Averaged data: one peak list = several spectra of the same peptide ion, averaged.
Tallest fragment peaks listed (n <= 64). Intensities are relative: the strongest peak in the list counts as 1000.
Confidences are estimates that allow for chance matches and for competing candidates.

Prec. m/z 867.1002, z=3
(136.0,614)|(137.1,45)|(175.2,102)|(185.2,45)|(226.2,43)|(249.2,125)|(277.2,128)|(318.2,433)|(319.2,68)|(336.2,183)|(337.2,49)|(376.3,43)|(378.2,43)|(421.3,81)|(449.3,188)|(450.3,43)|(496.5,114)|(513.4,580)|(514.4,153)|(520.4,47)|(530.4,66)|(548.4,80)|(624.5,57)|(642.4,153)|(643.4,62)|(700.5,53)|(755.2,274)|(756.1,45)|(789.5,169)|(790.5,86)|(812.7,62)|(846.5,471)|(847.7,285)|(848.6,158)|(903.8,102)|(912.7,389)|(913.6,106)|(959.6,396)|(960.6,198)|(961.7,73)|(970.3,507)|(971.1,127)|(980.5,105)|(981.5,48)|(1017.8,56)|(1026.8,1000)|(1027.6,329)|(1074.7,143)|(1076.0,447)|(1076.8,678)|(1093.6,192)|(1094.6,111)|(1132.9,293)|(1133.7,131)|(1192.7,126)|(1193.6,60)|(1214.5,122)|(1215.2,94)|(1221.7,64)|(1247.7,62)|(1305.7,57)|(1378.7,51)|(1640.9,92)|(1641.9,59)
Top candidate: ATYLVLDEADRMFDLGFEPQIR - 99%
Modified residues: none
Chemical formula: C117H179N29O36S
Calculated mass: 2598.2788 Da
Explained intensity: 71%
Peak labels:
(136.0,614) "Imm-Y"|(137.1,45) "?"|(175.2,102) "y1"|(185.2,45) "?"|(226.2,43) "?"|(249.2,125) "?"|(277.2,128) "?"|(318.2,433) "b3-H2O"|(319.2,68) "?"|(336.2,183) "b3"|(337.2,49) "?"|(376.3,43) "?"|(378.2,43) "?"|(421.3,81) "a4"|(449.3,188) "b4"|(450.3,43) "b4 M+1"|(496.5,114) "y4-NH3"|(513.4,580) "y4"|(514.4,153) "y4 M+1"|(520.4,47) "a5"|(530.4,66) "b5-H2O"|(548.4,80) "b5"|(624.5,57) "?"|(642.4,153) "y5"|(643.4,62) "?"|(700.5,53) "?"|(755.2,274) "y12(2+)"|(756.1,45) "?"|(789.5,169) "y6"|(790.5,86) "y6 M+1"|(812.7,62) "y13(2+)"|(846.5,471) "y7"|(847.7,285) "y7 M+1"|(848.6,158) "?"|(903.8,102) "?"|(912.7,389) "y15(2+)"|(913.6,106) "?"|(959.6,396) "y8"|(960.6,198) "y8 M+1"|(961.7,73) "?"|(970.3,507) "y16(2+)"|(971.1,127) "?"|(980.5,105) "?"|(981.5,48) "?"|(1017.8,56) "y17-H2O(2+)"|(1026.8,1000) "y17(2+)"|(1027.6,329) "?"|(1074.7,143) "y9"|(1076.0,447) "y18(2+)"|(1076.8,678) "?"|(1093.6,192) "?"|(1094.6,111) "?"|(1132.9,293) "y19(2+)"|(1133.7,131) "?"|(1192.7,126) "?"|(1193.6,60) "?"|(1214.5,122) "y20(2+)"|(1215.2,94) "?"|(1221.7,64) "y10"|(1247.7,62) "b11"|(1305.7,57) "?"|(1378.7,51) "b12"|(1640.9,92) "b14"|(1641.9,59) "b14 M+1"

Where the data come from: Sample species: Zea mays. Fragmentation method: HCD. Expect fragment mass errors of up to 0.5 m/z.